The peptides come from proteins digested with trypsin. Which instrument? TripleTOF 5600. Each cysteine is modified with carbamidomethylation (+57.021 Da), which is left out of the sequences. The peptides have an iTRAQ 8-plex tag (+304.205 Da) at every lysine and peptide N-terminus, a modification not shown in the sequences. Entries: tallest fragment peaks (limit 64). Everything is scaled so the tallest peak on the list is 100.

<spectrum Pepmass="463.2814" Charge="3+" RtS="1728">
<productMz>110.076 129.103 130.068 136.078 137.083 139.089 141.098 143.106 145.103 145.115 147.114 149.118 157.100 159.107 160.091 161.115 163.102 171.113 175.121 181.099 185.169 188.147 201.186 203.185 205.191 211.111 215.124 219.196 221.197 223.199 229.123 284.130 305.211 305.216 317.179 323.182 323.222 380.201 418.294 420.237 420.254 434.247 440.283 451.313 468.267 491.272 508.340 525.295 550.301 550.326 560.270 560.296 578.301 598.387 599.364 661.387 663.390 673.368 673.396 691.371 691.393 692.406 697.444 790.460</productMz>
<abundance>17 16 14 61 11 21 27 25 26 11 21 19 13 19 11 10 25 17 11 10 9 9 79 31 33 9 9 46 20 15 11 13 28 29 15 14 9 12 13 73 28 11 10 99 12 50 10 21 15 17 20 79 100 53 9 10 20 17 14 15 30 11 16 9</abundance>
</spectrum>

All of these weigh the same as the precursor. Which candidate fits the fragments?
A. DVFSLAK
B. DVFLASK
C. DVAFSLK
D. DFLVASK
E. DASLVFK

E
Matched b and y fragment ions: 2 for A, 2 for B, 2 for C, 2 for D and 8 for E.

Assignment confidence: 99%
Peak identities:
| m/z | ion |
|---|---|
| 305.211 | whole tag |
| 420.237 | b1 |
| 440.283 | y5-H2O++ |
| 451.313 | y1 |
| 491.272 | b2 |
| 550.301 | a3 |
| 560.296 | b3-H2O |
| 578.301 | b3 |
| 598.387 | y2 |
| 663.390 | a4 |
| 673.368 | b4-H2O |
| 691.393 | b4 |
| 697.444 | y3 |
| 790.460 | b5 |